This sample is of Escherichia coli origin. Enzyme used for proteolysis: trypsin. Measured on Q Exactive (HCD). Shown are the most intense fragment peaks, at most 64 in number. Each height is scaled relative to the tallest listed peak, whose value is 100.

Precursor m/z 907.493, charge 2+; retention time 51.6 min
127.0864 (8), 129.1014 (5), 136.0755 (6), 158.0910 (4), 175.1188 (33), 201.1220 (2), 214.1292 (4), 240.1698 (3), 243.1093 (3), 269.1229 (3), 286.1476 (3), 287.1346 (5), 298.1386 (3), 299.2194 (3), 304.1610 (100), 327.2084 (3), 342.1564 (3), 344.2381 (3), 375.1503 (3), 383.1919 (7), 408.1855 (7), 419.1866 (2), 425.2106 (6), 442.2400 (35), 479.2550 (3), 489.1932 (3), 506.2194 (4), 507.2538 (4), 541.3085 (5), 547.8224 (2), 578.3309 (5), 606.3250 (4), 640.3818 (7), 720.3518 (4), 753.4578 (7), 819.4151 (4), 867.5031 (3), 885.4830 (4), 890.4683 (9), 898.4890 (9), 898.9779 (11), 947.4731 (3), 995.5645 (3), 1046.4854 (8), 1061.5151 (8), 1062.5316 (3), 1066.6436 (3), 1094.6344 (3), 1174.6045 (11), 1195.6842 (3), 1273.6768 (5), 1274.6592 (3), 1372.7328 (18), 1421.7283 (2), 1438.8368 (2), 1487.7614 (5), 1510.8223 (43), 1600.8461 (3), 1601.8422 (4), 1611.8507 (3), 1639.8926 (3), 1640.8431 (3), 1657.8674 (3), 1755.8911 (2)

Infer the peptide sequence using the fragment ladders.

In neutral form, the 2+ precursor at m/z 907.493 has a mass of 1812.971 Da.

The y-ion series, read from the C-terminus, with a start of 19.018 (water plus a proton):
y1 175.1188: +156.1010 = R
y2 304.1610: +129.0422 = E
y3 419.1866: +115.0256 = D
y4 506.2194: +87.0328 = S
y6 720.3518: +214.1324 = possibly L/I + T (order not shown)
y7 819.4151: +99.0633 = V
y8 947.4731: +128.0580 = Q
y9 1061.5151: +114.0420 = N
y10 1174.6045: +113.0894 = L/I
y11 1273.6768: +99.0723 = V
y12 1372.7328: +99.0560 = V
y13 1487.7614: +115.0286 = D
y14 1600.8461: +113.0847 = L/I
Between the last y ion and the whole peptide (MH+): 213.13 = R with the terminal +57.02

Here is the b series, read from the N-terminus and starting from a proton (1.007):
b1 214.1292: +213.1219 = R with the terminal +57.02
b2 327.2084: +113.0792 = L/I
b3 442.2400: +115.0316 = D
b4 541.3085: +99.0685 = V
b5 640.3818: +99.0733 = V
b6 753.4578: +113.0760 = L/I
b7 867.5031: +114.0453 = N
b8 995.5645: +128.0614 = Q
b9 1094.6344: +99.0699 = V
b10 1195.6842: +101.0498 = T
b? 1510.8223: +315.1381 = possibly E + W (order not shown)
The whole peptide (MH+ - H2O) lies 285.15 above the last b ion, matching possibly E + R, or V + W (order not shown)

From b 1195.6842, y 506.2194 and the neutral mass: 113.08 = L/I

The matching peptide is [Carbamidomethyl]-RIDVVINQVTISDER; 1812.969 Da is its calculated mass. Caveat: nothing in these steps tells L from I.

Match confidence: 0.90
Peaks accounted for: 175.12 [y1], 304.16 [y2], 419.19 [y3], 506.22 [y4], 720.35 [y6], 819.42 [y7], 947.47 [y8], 1061.52 [y9], 1174.60 [y10], 1273.68 [y11], 1372.73 [y12], 1487.76 [y13], 1600.85 [y14], 214.13 [b1], 327.21 [b2], 442.24 [b3], 541.31 [b4], 640.38 [b5], 753.46 [b6], 867.50 [b7], 995.56 [b8], 1094.63 [b9], 547.82 [b9²⁺], 1195.68 [b10], 1510.82 [b13], 1639.89 [b14], 158.09 [y1-NH3], 286.15 [y2-H2O], 287.13 [y2-NH3], 489.19 [y4-NH3], 425.21 [b3-NH3], 299.22 [a2], 898.49 [prec-H2O²⁺], 898.98 [prec-NH3²⁺], 201.12 [int(VT)], 243.11 [int(NQ)], 1601.84 [y14+i]